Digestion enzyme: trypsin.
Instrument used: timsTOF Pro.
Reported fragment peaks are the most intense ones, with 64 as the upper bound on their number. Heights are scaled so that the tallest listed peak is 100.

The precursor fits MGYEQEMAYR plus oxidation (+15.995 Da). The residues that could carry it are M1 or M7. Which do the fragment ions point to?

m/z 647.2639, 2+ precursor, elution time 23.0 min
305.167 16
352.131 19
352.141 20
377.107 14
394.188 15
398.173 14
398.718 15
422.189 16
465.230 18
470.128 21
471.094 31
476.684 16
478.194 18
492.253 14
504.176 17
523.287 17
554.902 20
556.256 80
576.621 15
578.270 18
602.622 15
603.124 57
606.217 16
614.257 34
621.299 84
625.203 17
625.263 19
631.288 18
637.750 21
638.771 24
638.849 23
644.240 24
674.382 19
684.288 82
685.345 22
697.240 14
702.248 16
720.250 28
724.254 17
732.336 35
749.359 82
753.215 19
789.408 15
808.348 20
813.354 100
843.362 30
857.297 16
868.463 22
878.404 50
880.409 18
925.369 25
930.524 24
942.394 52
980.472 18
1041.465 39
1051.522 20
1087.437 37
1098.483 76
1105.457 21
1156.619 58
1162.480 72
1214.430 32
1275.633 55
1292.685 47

y4 at 556.256, y6 at 813.354 and y9 at 1162.480 can be explained by M7 but not by M1. Assigned site M7: MGYEQEM[Oxidation]AYR.

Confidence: 99%
Assignments: 556.256 (y4) | 813.354 (y6) | 942.394 (y7) | 1105.457 (y8) | 1162.480 (y9) | 352.131 (b3) | 492.253 (y4-CH4SO) | 621.299 (y5-CH4SO) | 749.359 (y6-CH4SO) | 398.173 (y6-H2O^2+) | 925.369 (y7-NH3) | 1041.465 (y8-CH4SO) | 1098.483 (y9-CH4SO) | 478.194 (int(GYEQ))